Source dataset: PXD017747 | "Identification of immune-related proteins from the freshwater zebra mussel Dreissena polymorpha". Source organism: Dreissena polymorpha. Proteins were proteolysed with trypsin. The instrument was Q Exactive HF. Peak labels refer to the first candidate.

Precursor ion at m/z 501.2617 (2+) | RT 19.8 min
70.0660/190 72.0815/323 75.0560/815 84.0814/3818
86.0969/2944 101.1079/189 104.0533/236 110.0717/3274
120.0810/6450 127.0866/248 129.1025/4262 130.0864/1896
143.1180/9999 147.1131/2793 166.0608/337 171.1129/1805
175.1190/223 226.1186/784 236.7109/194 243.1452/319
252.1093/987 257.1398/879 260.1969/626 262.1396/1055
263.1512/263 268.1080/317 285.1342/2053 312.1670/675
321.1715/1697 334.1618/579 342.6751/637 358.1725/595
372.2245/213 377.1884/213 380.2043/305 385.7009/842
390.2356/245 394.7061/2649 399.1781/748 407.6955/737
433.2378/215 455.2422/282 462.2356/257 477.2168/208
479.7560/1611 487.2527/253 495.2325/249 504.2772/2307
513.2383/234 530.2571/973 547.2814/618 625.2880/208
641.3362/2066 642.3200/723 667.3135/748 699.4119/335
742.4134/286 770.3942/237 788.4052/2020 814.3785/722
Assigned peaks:
84.0814	Imm-K-NH3
86.0969	Imm-L/I
101.1079	Imm-K
110.0717	Imm-H
120.0810	Imm-F
129.1025	y1-H2O
130.0864	y1-NH3
147.1131	y1
243.1452	int NK
252.1093	int HN
257.1398	int FH-CO
262.1396	y2
285.1342	int FH
312.1670	y5-H2O²⁺
321.1715	y5²⁺
358.1725	int NKD
372.2245	y3-H2O
380.2043	int HNK
385.7009	y6-H2O²⁺
390.2356	y3
394.7061	y6²⁺
399.1781	int FHN
487.2527	y4-NH3
495.2325	int HNKD
504.2772	y4
641.3362	y5
770.3942	y6-H2O
788.4052	y6
Match: [Carbamyl]-GIFHNKDK (prob. 0.80); something unlisted (prob. 0.20)
Measured neutral mass: 1000.509 Da